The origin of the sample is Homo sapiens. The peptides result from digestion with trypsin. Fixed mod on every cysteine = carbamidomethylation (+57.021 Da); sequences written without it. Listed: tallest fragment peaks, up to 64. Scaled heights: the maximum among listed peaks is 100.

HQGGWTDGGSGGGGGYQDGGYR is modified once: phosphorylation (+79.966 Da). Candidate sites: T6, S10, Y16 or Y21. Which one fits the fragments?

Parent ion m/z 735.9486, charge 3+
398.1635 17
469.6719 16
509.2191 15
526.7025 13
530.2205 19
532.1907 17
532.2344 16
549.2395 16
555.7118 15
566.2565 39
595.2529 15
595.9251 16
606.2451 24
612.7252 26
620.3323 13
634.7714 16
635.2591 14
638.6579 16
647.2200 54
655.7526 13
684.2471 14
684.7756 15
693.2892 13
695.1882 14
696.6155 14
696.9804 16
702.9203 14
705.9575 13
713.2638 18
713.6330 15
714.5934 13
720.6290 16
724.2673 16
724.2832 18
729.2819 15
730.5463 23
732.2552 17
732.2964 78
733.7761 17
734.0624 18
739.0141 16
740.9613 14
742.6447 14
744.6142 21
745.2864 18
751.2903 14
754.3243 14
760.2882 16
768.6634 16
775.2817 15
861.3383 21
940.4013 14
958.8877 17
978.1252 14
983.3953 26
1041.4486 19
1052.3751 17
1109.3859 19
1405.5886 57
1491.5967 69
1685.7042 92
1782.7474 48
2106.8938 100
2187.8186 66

Answer: Y21 (HQGGWTDGGSGGGGGYQDGGY[+79.9663]R). The ion evidence from y4 at 532.1907 and y6 at 775.2817 matches a modified Y21 and not a modification on Y16. Modification at Y21 explains b14^2 at 606.2451, b10 at 983.3953 and y10 at 1109.3859; modification at S10 does not. Y21 accounts for b14^2 at 606.2451, y5 at 647.2200 and b10 at 983.3953, which T6 cannot do.

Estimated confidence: 0.99
Ion assignments:
mz,ion
647.22,y5
566.26,b5
983.40,b10
606.25,b14^2
1109.39,y10
532.19,y4
1052.38,y9
469.67,y7^2
775.28,y6
684.25,y14^2
655.75,y13^2
526.70,y9^2